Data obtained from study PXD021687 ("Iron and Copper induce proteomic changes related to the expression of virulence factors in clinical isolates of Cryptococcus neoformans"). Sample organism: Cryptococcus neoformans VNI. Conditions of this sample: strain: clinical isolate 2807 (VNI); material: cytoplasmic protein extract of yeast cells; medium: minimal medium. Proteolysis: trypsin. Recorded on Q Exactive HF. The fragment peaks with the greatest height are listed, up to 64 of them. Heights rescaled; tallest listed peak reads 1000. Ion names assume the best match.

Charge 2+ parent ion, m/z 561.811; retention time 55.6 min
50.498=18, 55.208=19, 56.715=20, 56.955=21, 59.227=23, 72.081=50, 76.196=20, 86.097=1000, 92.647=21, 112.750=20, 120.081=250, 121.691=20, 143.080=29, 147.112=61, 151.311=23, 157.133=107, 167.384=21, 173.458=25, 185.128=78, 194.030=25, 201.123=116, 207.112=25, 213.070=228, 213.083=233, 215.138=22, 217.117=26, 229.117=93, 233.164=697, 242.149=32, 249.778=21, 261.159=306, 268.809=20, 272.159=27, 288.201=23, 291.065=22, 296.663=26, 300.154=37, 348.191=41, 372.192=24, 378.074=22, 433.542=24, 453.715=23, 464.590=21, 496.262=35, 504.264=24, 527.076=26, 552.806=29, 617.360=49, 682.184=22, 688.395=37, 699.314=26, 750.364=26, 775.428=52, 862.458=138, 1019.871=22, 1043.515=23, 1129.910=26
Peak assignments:
147.11 → y1 +K
617.36 → y6
688.40 → y7 +A
775.43 → y8 +S
862.46 → y9 +S
261.16 → b2 +IF
348.19 → b3 +S
496.26 → y10-H2O++
233.16 → a2
552.81 → precursor-H2O++
72.08 → imm(V)
86.10 → imm(L/I)
120.08 → imm(F)
First choice: IFSSASNLGVK (near certain)
Modified residues: none
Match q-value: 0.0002
Measured neutral mass: 1121.607 Da